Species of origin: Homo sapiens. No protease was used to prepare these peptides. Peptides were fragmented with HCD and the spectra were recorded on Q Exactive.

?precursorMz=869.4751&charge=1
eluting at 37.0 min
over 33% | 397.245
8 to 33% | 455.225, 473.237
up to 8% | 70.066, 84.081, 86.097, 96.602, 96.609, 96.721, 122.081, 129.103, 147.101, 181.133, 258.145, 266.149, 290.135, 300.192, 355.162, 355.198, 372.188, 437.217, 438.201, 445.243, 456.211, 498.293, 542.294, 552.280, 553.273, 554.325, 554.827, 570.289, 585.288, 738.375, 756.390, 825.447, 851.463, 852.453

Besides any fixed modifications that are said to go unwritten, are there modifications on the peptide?
Negative.

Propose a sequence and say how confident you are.
KENTPPAL
Assignment confidence: very high, 99%

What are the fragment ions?
P immonium (70.066), K-NH3 immonium (84.081), L/I immonium (86.097), b2 (258.145), int. PPA (266.149), y3 (300.192), b3 (372.188), y4 (397.245), a4 (445.243), b4-H2O (455.225), b4-NH3 (456.211), b4 (473.237), y5 (498.293), a5 (542.294), b5-H2O (552.280), b5 (570.289), b7 (738.375), prec-H2O (851.463), prec-NH3 (852.453)

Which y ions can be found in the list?
y3, y4 and y5.

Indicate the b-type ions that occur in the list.
b2, b3, b4, b5 and b7.

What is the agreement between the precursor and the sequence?
Against the calculated m/z of 869.4727, the error is +2.8 ppm.

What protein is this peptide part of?
Ribonucleoside-diphosphate reductase subunit M2 (RRM2, P31350), residues 30 to 37.